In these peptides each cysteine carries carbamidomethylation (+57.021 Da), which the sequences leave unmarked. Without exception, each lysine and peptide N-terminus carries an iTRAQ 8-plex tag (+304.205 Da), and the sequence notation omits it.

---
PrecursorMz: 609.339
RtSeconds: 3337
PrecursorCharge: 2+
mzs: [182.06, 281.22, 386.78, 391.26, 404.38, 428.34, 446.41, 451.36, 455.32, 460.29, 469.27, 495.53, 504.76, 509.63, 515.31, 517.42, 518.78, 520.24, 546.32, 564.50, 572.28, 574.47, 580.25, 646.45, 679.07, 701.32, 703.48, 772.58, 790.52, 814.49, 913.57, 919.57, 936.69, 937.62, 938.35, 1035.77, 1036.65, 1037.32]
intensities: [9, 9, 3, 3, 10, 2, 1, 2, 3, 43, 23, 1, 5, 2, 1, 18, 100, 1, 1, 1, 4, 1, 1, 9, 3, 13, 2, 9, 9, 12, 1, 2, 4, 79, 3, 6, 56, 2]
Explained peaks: 182.06 y1 | 281.22 y2 | 428.34 y3 | 572.28 y5 | 701.32 y6 | 814.49 y7 | 404.38 b1 | 517.42 b2 | 646.45 b3 | 703.48 b4 | 790.52 b5 | 937.62 b6 | 1036.65 b7 | 772.58 b5-H2O | 919.57 b6-H2O
Putative peptide: VIEGSFVY
P(correct): 99%
Elemental formula: C51[13C]7H88N11[15N]O16
Monoisotopic mass: 1216.6646 Da
Share of listed intensity explained: 54%
Cleavages seen: 7 of 7
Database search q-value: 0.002
Specificity: one end was not made by the enzyme
Residues the ladder does not order: none

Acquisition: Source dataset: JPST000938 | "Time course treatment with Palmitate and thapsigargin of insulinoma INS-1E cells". The specimen is from Rattus rattus. Sample conditions: material: INS-1E insulinoma cells; strain: INS-1E. The protein sample was treated with trypsin for digestion. MS2 spectra: CID, acquired on LTQ Orbitrap Velos. Fragments were measured at unit resolution, so match them within 0.5 m/z.